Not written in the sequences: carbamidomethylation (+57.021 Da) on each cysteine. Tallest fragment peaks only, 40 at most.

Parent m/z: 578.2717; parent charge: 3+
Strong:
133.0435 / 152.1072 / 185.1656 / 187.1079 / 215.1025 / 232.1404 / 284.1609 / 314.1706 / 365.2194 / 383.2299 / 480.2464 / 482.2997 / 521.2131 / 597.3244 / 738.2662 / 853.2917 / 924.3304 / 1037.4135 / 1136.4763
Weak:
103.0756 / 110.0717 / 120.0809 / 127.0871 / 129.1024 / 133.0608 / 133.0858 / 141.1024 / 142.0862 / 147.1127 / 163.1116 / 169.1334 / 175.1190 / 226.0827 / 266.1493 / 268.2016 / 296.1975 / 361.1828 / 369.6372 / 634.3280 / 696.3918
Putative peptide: DVVSK(+68.03)VIADCGCEGR 99%
Modified residues: crotonylation on K5; Theoretical neutral mass: 1731.7920 Da; Mass error: +0.7 ppm; Explained intensity: 72%; Bonds covered: 11 of 14; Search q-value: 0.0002; Taxon: Escherichia coli; Order not fixed by the main ion series: D1-V2, S4-K5, C10-G11
Annotated peaks: 133.0435 = immonium C(cam) | 175.1190 = y1 | 187.1079 = a2 | 215.1025 = b2 | 232.1404 = y2 | 266.1493 = internal SK(+68.03)-H2O | 268.2016 = internal K(+68.03)V-CO | 284.1609 = internal SK(+68.03) | 296.1975 = internal K(+68.03)V | 314.1706 = b3 | 361.1828 = y3 | 365.2194 = internal VSK(+68.03)-H2O | 369.6372 = y6 2+ | 383.2299 = internal VSK(+68.03) | 482.2997 = internal VVSK(+68.03) | 521.2131 = y4 | 597.3244 = b5 | 696.3918 = b6 | 738.2662 = y6 | 853.2917 = y7 | 924.3304 = y8 | 1037.4135 = y9 | 1136.4763 = y10

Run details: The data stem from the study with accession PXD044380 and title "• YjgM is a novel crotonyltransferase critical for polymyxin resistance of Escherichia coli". Species sampled: Escherichia coli. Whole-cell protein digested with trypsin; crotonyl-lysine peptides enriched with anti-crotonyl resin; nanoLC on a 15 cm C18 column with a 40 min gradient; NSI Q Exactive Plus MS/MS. The sample: material: whole-cell protein; genotype: wild type; extract: crotonyl-lysine peptide enrichment. Enzyme used for proteolysis: trypsin. Method used for fragmentation: HCD.